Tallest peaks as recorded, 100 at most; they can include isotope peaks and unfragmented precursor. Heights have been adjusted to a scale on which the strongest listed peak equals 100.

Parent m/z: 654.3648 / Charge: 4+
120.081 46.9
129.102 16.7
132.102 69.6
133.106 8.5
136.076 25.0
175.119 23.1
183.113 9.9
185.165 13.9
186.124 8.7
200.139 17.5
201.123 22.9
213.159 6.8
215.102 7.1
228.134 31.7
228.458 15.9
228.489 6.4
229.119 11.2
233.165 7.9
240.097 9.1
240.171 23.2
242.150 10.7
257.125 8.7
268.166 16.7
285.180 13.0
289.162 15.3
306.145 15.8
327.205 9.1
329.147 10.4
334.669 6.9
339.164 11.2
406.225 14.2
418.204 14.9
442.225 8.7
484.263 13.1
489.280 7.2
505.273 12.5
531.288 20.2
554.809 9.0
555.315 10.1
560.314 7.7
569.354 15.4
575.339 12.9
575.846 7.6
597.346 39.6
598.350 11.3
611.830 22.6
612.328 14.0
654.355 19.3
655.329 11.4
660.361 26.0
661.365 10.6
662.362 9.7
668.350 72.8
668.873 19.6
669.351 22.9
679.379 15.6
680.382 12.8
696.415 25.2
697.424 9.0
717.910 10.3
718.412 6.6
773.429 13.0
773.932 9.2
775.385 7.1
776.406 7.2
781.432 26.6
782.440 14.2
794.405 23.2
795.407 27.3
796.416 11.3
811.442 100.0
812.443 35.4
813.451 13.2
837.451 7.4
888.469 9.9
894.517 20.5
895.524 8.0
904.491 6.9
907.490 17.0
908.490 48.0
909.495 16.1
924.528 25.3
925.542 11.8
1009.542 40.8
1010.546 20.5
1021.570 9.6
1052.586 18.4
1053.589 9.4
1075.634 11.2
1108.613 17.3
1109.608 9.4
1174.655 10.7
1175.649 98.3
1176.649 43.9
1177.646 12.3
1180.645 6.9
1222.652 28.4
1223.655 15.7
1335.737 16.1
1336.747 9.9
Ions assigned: y1+ +R (175.119); y2+ +N (289.162); y3+ +E (418.204); y4+ +I (531.288); y5+ +H (668.350); y6+ +I (781.432); y7+ +L (894.517); y8+ +D (1009.542); y8++ (505.273); y9+ +V (1108.613); y9++ (554.809); y10+ +N (1222.652); y10++ (611.830); y11+ +I (1335.737); y12++ +V (717.910); b5+ (484.263); b6+ +I (597.346); b7+ +V (696.415); b8+ +D (811.442); b8++ (406.225); b9+ +L (924.528); b10+ +Q (1052.586); b11+ +Q (1180.645); y13-NH3++ (773.429); y14-NH3++ (837.451); a6+ (569.354); int IV-CO (185.165); int NI-CO (200.139); int DL-CO (201.123); int IV (213.159); int VD (215.102); int NI (228.134); int DL (229.119); int LQ (242.150); int QQ (257.125); int VNI (327.205); int NVD (329.147); y9++ isotope (555.315); b6+ isotope (598.350); y10++ isotope (612.328); y5+ isotope (669.351); b7+ isotope (697.424); y12++ isotope (718.412); y13-NH3++ isotope (773.932); y6+ isotope (782.440); b8+ isotope (812.443); b8+ 2nd isotope (813.451); y7+ isotope (895.524); y8+ isotope (1010.546); b10+ isotope (1053.589); y9+ isotope (1109.608); y10+ isotope (1223.655); y11+ isotope (1336.747)
Sequences that fit:
* GGRVNIVDLQQVINVDLIHIENR (99%)
Calculated monoisotopic mass: 2613.4351 Da
Bonds covered: 18 of 22
Protein match: E3 UFM1-protein ligase 1 (UFL1, O94874)
Species: Homo sapiens

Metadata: Taxon: Homo sapiens. Sample details: strain: HEK-293T; material: nuclear extract; extract: mNeonGreen-Trap immunoprecipitation. The protease used was trypsin. The mass spectrometer used was Orbitrap Exploris 480, with HCD as the fragmentation method.